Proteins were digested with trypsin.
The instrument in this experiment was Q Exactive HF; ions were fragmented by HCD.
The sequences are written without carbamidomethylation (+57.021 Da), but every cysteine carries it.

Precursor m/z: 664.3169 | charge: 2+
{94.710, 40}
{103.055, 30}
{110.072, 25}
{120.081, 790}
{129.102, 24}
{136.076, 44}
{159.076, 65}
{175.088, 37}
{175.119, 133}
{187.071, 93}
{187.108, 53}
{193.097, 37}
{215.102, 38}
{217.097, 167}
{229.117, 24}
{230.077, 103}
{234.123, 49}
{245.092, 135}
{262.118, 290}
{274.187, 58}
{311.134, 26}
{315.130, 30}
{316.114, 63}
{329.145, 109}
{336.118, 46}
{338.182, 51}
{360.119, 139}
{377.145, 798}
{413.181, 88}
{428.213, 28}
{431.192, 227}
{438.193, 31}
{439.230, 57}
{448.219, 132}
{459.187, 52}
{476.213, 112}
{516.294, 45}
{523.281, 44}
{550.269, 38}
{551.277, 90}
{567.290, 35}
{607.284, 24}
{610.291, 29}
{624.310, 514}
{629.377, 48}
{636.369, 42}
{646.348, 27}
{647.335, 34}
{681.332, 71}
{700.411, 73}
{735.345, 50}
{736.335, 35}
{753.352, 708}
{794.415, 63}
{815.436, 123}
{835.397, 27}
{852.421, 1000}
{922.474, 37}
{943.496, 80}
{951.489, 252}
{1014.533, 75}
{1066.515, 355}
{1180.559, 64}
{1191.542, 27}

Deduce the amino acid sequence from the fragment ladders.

Precursor m/z = 664.3169, charge = 2+, neutral mass = 1326.619 Da.

y-ion series, C-terminus onward, starting at 19.018 (water plus a proton):
y1 175.119: +156.101 = R
y2 338.182: +163.063 = Y
y3 439.230: +101.048 = T
y4 567.290: +128.060 = Q
y5 624.310: +57.020 = G
y6 753.352: +129.042 = E
y7 852.421: +99.069 = V
y8 951.489: +99.068 = V
y9 1066.515: +115.026 = D
y10 1180.559: +114.044 = N
From the last y ion to the intact peptide (MH+): 147.07 = F

b ions: N-terminus first, starting mass one proton (1.007):
b2 262.118: +261.111 = possibly F + N (order not shown)
b3 377.145: +115.027 = D
b4 476.213: +99.068 = V

Calculated mass 1326.620 Da; matched peptide FNDVVEGQTYR.

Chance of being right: 99%
Identified fragments: 120.081 immonium F, 136.076 immonium Y, 159.076 int. EG-CO, 175.119 y1+, 187.071 int. EG, 187.108 int. DV-CO, 215.102 int. DV, 229.117 int. VE, 230.077 int. ND, 234.123 a2+, 245.092 b2-NH3+, 262.118 b2+, 315.130 int. EGQ, 329.145 int. NDV, 338.182 y2+, 360.119 b3-NH3+, 377.145 b3+, 428.213 int. NDVV, 439.230 y3+, 448.219 a4+, 459.187 b4-NH3+, 476.213 b4+, 567.290 y4+, 607.284 y5-NH3+, 624.310 y5+, 735.345 y6-H2O+, 753.352 y6+, 835.397 y7-NH3+, 852.421 y7+, 951.489 y8+, 1066.515 y9+, 1180.559 y10+